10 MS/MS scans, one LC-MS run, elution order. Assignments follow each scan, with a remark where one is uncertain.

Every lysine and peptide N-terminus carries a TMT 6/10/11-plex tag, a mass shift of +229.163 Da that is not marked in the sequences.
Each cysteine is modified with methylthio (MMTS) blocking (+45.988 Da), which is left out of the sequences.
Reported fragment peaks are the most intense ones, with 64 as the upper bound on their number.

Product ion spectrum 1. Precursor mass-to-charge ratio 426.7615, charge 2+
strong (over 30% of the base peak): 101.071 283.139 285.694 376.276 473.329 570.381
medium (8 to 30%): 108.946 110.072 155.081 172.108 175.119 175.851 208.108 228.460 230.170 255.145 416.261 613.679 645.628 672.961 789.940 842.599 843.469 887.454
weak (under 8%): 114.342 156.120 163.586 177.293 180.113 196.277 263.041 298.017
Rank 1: not identified

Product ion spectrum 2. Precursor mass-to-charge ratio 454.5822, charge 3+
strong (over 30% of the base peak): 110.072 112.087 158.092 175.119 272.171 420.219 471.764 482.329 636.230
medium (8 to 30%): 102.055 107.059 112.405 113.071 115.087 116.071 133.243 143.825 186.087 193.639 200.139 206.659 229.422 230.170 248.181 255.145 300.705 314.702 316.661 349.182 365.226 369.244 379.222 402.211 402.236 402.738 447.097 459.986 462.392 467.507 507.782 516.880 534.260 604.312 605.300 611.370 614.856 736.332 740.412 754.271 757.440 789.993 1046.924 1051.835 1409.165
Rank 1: RLEEANASSR (98%)
Explained intensity: 47%
Peak identities:
102.06 → imm E
112.09 → imm R-NH3
158.09 → y1-NH3
175.12 → y1
193.64 → b1++
230.17 → tag ion
314.70 → b3++
349.18 → y3
379.22 → b4++
402.21 → y4-H2O
420.22 → y4
471.76 → b6++
482.33 → b2-NH3
534.26 → y5
605.30 → y6
611.37 → b3-NH3
740.41 → b4-NH3
757.44 → b4

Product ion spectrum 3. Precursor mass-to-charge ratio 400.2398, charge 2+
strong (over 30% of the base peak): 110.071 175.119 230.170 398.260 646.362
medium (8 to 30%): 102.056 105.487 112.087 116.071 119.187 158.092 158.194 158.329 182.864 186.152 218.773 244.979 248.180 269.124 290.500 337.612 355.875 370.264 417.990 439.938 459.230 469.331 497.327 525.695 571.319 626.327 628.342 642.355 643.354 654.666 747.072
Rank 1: unassigned

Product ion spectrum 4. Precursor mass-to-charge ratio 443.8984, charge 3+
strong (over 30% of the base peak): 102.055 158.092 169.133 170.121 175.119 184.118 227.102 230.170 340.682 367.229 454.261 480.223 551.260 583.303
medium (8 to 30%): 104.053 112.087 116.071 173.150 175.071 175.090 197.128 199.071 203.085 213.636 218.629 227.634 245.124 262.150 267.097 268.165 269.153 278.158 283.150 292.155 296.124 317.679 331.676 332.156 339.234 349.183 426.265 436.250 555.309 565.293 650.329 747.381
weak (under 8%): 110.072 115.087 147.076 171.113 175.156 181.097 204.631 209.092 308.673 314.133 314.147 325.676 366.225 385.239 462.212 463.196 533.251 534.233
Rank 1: HSEPVAMSSR (99%)
Explained intensity: 86%
Peak identities:
102.06 → imm E
104.05 → imm M
110.07 → imm H
112.09 → imm R-NH3
147.08 → int(SS-CO)
158.09 → y1-NH3
169.13 → int(PV-CO)
171.11 → int(VA)
175.07 → int(SS)
175.09 → int(AM-CO)
175.12 → y1
184.12 → b1++
197.13 → int(PV)
203.09 → int(AM)
209.09 → int(EP-H2O)
218.63 → b2-H2O++
227.10 → int(EP)
227.63 → b2++
230.17 → tag ion
245.12 → y2-NH3
262.15 → y2
268.17 → int(PVA)
283.15 → b3-H2O++
292.16 → b3++
296.12 → int(SEP-H2O)
314.13 → int(SEP)
331.68 → b4-H2O++
332.16 → y3-NH3
339.23 → a1
340.68 → b4++
349.18 → y3
367.23 → b1
426.27 → a2
436.25 → b2-H2O
454.26 → b2
462.21 → y4-H2O
463.20 → y4-NH3
480.22 → y4
533.25 → y5-H2O
534.23 → y5-NH3
551.26 → y5
555.31 → a3
565.29 → b3-H2O
583.30 → b3
650.33 → y6
747.38 → y7

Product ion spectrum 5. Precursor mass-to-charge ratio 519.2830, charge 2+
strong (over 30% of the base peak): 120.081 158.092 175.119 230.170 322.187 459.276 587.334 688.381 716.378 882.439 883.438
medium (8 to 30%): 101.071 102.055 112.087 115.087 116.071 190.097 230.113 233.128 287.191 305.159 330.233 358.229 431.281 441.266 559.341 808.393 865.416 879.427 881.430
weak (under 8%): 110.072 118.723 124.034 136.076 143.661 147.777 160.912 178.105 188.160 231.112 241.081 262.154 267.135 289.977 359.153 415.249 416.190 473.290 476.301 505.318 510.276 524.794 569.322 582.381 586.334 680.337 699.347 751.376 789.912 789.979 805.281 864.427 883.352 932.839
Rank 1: GATQEFR (75%)
Peak identities:
101.07 → imm Q
102.06 → imm E
112.09 → imm R-NH3
120.08 → imm F
158.09 → y1-NH3
175.12 → y1
230.11 → int(TQ)
230.17 → tag ion
287.19 → b1
305.16 → y2-NH3
322.19 → y2
330.23 → a2
358.23 → b2
359.15 → int(TQE)
431.28 → a3
441.27 → b3-H2O
459.28 → b3
510.28 → prec-H2O++
559.34 → a4
569.32 → b4-H2O
587.33 → b4
680.34 → y5
688.38 → a5
699.35 → b5-NH3
716.38 → b5
751.38 → y6

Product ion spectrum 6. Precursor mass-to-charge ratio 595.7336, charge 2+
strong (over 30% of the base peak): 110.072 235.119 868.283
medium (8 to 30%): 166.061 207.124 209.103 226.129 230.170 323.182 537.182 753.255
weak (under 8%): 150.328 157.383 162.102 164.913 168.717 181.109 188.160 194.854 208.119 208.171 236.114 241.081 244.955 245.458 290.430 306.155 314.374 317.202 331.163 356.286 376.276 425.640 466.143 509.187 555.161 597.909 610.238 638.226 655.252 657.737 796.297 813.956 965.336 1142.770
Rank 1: none found

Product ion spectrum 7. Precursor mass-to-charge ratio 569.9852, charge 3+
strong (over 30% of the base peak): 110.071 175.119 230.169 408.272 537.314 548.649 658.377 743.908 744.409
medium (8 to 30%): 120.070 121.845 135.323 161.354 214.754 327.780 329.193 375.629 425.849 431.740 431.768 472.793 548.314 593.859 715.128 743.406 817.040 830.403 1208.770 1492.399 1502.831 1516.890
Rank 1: KLDEELEAM[Oxidation]R (85%)
Explained intensity: 47%
Peak identities:
175.12 → y1
230.17 → tag ion
329.19 → y3-CH4SO
408.27 → b3++
472.79 → b4++
537.31 → b5++
548.65 → prec-CH4SO+++
593.86 → b6++
658.38 → b7++

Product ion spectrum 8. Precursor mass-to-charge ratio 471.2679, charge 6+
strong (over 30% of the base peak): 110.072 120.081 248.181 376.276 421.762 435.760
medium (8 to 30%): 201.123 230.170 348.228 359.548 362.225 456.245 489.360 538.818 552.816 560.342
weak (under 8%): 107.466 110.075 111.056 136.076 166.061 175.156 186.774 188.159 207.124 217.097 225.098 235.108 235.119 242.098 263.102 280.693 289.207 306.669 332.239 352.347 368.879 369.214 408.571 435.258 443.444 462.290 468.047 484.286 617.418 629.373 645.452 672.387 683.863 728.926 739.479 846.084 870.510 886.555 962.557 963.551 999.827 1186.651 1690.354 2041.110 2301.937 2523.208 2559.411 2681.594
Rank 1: unknown

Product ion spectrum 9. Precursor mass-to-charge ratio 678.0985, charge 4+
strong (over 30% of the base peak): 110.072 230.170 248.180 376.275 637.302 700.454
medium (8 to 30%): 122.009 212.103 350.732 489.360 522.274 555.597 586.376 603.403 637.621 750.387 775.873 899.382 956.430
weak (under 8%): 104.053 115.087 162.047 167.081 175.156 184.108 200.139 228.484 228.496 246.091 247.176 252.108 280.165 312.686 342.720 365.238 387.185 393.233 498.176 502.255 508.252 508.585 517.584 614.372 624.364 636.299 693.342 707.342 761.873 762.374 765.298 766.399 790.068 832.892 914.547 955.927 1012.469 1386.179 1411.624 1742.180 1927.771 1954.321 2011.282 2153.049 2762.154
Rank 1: YSSCSTIFLDDSTVSQPNLK (75%)
Peak identities:
230.17 → tag ion
350.73 → y4++
365.24 → a1
376.28 → y1
393.23 → b1
489.36 → y2
586.38 → y3-NH3
603.40 → y3
700.45 → y4

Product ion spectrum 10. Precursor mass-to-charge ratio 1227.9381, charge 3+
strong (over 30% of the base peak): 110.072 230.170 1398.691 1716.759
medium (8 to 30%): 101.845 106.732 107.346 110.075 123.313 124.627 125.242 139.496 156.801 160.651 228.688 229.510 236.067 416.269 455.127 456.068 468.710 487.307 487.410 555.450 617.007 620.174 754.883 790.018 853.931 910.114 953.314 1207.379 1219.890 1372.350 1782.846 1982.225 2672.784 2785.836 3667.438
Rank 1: VSAPGGEIEVDDHLGFLPTFGPCYVNLYGSPR (60%)
Peak identities:
110.07 → imm H
230.17 → tag ion
416.27 → b2
487.31 → b3
1398.69 → b12
1716.76 → y15

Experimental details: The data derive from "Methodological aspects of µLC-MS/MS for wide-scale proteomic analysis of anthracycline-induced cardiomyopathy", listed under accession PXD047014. organism=Oryctolagus cuniculus. The study tests whether microflow LC-MS/MS can replace nanoflow LC-MS/MS for deep TMT-based proteomics, applied to rabbit left ventricular myocardium from severe daunorubicin-induced cardiomyopathy. Three daunorubicin-treated and three saline control rabbits were TMT-labelled, pooled, and analysed after 1D or 2D (high-pH fractionation) separation. Sample conditions: strain: New Zealand White; material: left ventricular myocardium; tmt channels: daunorubicin-treated and saline control, 3 animals each. Protein cleavage by trypsin. MS/MS on Q Exactive, fragmentation by HCD.